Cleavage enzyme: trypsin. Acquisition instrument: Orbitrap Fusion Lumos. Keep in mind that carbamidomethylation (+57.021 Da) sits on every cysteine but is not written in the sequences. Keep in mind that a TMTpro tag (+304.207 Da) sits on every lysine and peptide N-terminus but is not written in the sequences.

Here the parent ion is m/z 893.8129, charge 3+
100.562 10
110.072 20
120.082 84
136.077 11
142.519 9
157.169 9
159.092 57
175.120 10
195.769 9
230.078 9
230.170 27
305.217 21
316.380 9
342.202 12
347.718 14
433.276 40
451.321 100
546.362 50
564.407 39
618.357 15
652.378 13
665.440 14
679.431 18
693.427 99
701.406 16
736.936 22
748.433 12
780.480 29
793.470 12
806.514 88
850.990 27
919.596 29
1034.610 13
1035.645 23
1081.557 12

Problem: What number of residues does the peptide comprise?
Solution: The peptide is 17 residues long.

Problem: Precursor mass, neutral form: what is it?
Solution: 2678.417 Da. Working: subtract the proton mass 1.00728 from the m/z, then multiply by 3.

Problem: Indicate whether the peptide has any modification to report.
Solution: No modification to report.

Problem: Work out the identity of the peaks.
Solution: 451.321 is y1 +K | 564.407 is y2 +I | 679.431 is y3 +D | 780.480 is y4 +T | 433.276 is b1 +Q | 546.362 is b2 +L | 693.427 is b3 +F | 806.514 is b4 +L | 919.596 is b5 +I | 1034.610 is b6 +D | 665.440 is a3 | 230.078 is internal DN | 342.202 is internal LID | 120.082 is immonium F | 159.092 is immonium W | 305.217 is cleaved tag

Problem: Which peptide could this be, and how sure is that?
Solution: QLFLIDNSSEFWDTDIK
Conf.: 99%